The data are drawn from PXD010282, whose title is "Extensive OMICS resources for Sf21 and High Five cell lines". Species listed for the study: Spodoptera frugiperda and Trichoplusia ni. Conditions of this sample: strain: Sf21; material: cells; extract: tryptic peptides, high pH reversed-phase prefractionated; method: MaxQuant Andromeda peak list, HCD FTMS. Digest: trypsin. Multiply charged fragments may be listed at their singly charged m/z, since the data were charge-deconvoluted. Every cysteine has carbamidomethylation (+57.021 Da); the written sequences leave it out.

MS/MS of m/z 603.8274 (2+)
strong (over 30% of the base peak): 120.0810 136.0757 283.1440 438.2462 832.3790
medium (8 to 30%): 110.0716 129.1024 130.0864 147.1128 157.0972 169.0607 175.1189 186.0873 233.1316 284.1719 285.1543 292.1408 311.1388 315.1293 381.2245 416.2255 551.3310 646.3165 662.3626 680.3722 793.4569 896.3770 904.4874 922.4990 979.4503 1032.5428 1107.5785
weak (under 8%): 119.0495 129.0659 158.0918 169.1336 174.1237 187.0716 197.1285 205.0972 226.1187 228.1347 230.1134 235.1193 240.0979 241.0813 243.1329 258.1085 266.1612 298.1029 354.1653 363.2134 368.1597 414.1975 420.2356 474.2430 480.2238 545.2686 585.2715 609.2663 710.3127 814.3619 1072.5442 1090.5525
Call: VGQELEIGPHK - 99%
Bonds covered: 10 of 10; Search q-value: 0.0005; Observed mass: 1205.640 Da; Residues the ladder does not order: none
Explained peaks: y1 at 147.1128, y2 at 284.1719, y3 at 381.2245, y4 at 438.2462, y5 at 551.3310, y6 at 680.3722, y7 at 793.4569, y8 at 922.4990, y10 at 1107.5785, b2 at 157.0972, b3 at 285.1543, b4 at 414.1975, y1-NH3 at 130.0864, y2-H2O at 266.1612, y3-H2O at 363.2134, y4-H2O at 420.2356, y6-H2O at 662.3626, y8-H2O at 904.4874, y9-H2O at 1032.5428, y10-NH3 at 1090.5525, a2 at 129.1024, GPH internal at 292.1408, GQE internal at 315.1293, H immonium at 110.0716